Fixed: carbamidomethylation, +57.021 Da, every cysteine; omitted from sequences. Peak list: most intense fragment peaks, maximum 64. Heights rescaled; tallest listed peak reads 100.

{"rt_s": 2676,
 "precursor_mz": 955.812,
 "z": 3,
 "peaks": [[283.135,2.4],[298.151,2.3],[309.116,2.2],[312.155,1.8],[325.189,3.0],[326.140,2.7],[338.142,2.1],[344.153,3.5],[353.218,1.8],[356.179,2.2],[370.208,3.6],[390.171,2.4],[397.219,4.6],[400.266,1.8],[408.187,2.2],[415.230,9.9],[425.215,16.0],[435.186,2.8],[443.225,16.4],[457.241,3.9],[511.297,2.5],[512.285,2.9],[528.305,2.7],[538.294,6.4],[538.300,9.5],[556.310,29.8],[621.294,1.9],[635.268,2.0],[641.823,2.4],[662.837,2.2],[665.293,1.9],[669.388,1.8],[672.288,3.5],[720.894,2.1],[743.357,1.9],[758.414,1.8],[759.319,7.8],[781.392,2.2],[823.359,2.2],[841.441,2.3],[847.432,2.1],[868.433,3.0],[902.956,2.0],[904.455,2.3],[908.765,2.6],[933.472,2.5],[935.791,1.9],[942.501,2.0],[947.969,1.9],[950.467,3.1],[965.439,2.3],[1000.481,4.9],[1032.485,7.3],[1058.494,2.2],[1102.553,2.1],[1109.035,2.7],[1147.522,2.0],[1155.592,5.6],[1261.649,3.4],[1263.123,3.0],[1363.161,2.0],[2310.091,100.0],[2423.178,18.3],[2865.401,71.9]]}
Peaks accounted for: y20 2310.091, precursor 2865.401, b7 556.310, y21 2423.178, b6 443.225, b6-H2O 425.215, a6 415.230, b7-H2O 538.300, y6 759.319, b5 344.153, y5 672.288, y7-H2O(2+) 435.186, b19(2+) 933.472, int. PVDSEH 665.293, int. PVD 312.155
Sequence: AAGGSVIPVDSEHSAIFQVLQSECAHR
ID confidence: 0.60
Measured neutral mass: 2864.414 Da

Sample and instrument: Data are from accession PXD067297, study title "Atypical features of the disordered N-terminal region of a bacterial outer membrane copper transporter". The specimen is from Caulobacter vibrioides NA1000. Protease used: trypsin. The spectra were recorded on timsTOF Pro.